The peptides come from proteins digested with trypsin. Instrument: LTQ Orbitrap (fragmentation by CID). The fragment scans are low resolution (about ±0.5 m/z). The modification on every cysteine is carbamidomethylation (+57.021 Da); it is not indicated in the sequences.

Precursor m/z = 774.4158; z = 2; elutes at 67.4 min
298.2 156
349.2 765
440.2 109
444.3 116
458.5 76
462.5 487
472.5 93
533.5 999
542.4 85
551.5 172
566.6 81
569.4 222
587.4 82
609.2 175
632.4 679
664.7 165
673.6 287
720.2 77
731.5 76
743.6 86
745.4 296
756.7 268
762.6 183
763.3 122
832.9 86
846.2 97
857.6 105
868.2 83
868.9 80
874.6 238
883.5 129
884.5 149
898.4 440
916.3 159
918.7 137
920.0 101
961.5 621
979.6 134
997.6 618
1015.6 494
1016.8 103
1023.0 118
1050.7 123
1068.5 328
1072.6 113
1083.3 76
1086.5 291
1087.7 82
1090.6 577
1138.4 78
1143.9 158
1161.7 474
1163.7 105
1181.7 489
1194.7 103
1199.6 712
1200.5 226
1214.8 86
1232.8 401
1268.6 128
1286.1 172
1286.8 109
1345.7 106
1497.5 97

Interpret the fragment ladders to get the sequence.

A neutral mass of 1546.817 Da follows from the precursor at m/z 774.4158 with charge 2+.

y-ion series, C-terminus onward, starting at 19.018 (water plus a proton):
y? 349.2: +330.2 = residues left unassigned
y? 462.5: +113.3 = L/I
y? 533.5: +71.0 = A
y? 632.4: +98.9 = V
y? 745.4: +113.0 = L/I
y? 874.6: +129.2 = E
y? 961.5: +86.9 = S
y? 1090.6: +129.1 = E
y? 1161.7: +71.1 = A
y? 1232.8: +71.1 = A
y? 1345.7: +112.9 = L/I
Interval from the last y ion to the full peptide (MH+): 202.1 = possibly A + M, or D + S, or T + T

Reading the b ions from the N-terminus, with a proton (1.007) as the start:
b? 458.5: +457.5 = residues left unassigned
b? 587.4: +128.9 = E
b? 1015.6: +428.2 = residues left unassigned
b? 1086.5: +70.9 = A
b? 1199.6: +113.1 = L/I
b? 1286.8: +87.2 = S
MH+ - H2O - last b ion: 243.0 = possibly D + K/Q, or E + N, or G + W, or R + S

Together the steps give <gap 202.1>LAAESELVALS<gap 243.0>, with each open stretch written as its mass. L stands for leucine or isoleucine, which have the same mass.

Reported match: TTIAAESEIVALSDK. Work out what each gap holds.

TT weighs 202.095, for the gap of 202.1.
DK weighs 243.122, for the gap of 243.0.
Its calculated mass is 1546.809 Da, and the precursor gives 1546.817.

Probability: 0.99
Assigned peaks: 533.5 = y5; 349.2 = y3; 1199.6 = b12; 632.4 = y6; 961.5 = y9; 997.6 = b10-H2O; 1090.6 = y10; 1015.6 = b10; 1181.7 = b12-H2O; 462.5 = y4; 1161.7 = y11; 898.4 = b9-H2O; 1232.8 = y12; 745.4 = y7; 1086.5 = b11; 673.6 = y13 2+; 874.6 = y8; 1200.5 = b12 iso1; 569.4 = b6-H2O; 298.2 = b3-H2O; 1268.6 = b13-H2O; 444.3 = y4-H2O; 1072.6 = y10-H2O; 440.2 = b5-H2O; 1286.8 = b13; 1345.7 = y13; 857.6 = y8-NH3; 1016.8 = b10 iso1; 587.4 = b6; 1087.7 = b11 iso1; 458.5 = b5